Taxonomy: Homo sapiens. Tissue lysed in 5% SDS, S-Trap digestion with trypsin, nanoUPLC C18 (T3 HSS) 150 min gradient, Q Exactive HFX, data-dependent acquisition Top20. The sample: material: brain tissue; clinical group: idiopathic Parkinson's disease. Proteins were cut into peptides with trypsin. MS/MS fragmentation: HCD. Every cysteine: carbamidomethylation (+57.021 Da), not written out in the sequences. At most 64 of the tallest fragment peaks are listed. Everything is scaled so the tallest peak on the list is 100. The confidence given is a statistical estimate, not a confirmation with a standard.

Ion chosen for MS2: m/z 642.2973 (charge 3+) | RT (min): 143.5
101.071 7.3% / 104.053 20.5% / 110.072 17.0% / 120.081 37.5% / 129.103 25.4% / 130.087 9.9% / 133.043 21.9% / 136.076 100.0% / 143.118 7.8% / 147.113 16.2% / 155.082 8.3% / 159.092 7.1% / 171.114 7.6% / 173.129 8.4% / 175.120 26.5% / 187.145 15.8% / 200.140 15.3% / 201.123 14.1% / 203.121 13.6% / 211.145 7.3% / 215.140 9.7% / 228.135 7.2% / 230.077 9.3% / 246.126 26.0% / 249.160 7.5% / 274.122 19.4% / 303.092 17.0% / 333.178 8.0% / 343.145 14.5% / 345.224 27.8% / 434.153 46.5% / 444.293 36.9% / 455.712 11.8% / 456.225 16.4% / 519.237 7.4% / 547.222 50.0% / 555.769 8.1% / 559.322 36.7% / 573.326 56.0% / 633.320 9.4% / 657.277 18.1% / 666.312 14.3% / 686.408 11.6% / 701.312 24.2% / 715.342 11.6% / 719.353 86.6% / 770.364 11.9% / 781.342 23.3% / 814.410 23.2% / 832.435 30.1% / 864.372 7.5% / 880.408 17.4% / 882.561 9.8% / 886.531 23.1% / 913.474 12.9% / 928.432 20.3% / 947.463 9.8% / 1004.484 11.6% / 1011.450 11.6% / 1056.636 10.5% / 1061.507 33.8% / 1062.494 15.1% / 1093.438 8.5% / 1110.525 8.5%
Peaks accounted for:
- y_1 +R, 175.12
- y_3 +GL, 345.22
- y_4 +V, 444.29
- y_5 +D, 559.32
- y_6 +C, 719.35
- y_7 +L, 832.44
- y_8 +D, 947.46
- y_9 +G, 1004.48
- y_10 +G, 1061.51
- b_2 +CL, 274.12
- b_3 +C, 434.15
- b_6 +LPG, 701.31
- b_7 +Y, 864.37
- b_10 +GGD, 1093.44
- a_1, 133.04
- a_2, 246.13
- int. GL-CO, 143.12
- int. PG, 155.08
- int. GL, 171.11
- int. LP, 211.15
- int. GGD, 230.08
- immonium Y, 136.08
Rank 1: CLCLPGYGGDLCDVGLR (confidence 0.99)
Mods: only the fixed ones; Molecular formula: C80H129N23O26S3; Theoretical neutral mass: 1923.8641 Da; Precursor error: +3.1 ppm; Share of listed intensity explained: 47%; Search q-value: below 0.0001; Species: Homo sapiens; Measured neutral mass: 1923.870 Da
Further peaks fit a co-eluting peptide: YSHVDLVVMVDGFEGEK, 3+, precursor 641.98. Ions: y_1 147.11, y_3 333.18, y_6 666.31, b_6 715.34, y_7 781.34, b_7 814.41, y_8 880.41, b_8 913.47, y_9 1011.45